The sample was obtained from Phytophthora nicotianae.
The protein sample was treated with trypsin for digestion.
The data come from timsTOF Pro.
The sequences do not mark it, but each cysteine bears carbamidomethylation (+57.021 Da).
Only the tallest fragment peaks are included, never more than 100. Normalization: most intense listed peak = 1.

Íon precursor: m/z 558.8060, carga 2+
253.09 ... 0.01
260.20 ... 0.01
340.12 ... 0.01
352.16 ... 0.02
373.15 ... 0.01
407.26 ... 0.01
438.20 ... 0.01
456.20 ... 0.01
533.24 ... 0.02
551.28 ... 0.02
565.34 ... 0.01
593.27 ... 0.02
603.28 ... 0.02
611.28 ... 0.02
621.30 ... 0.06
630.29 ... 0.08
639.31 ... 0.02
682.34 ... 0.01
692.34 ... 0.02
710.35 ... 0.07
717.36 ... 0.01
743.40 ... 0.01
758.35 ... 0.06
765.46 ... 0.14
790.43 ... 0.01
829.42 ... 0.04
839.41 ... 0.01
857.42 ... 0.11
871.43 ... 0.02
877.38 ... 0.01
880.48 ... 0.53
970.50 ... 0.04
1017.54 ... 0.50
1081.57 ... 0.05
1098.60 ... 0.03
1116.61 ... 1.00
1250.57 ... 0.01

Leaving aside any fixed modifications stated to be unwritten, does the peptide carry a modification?
None.

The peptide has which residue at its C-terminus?
That is lysine (K).

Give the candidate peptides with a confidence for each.
VHDSLSAFIK 0.99

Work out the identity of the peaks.
precursor 1116.61, y8 880.48, y9 1017.54, y7 765.46, b8 857.42, b7 710.35, b6-H2O 621.30, b9 970.50, a8 829.42, b7-H2O 692.34, b3 352.16, b6 639.31, internal HDS 340.12, y3 407.26, y5 565.34, y2 260.20, internal HD 253.09, b8-H2O 839.41

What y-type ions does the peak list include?
y2, y3, y5, y7, y8 and y9.

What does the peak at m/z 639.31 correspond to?
The identity of the m/z 639.31 peak is b6: the first 6 residues (VHDSLS), charge 1+.

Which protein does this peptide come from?
Clathrin heavy chain (L915_08423, W2GVQ7), residues 1137 to 1146; the same sequence is also encoded elsewhere (other genes: 1).

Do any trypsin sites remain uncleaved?
It has none.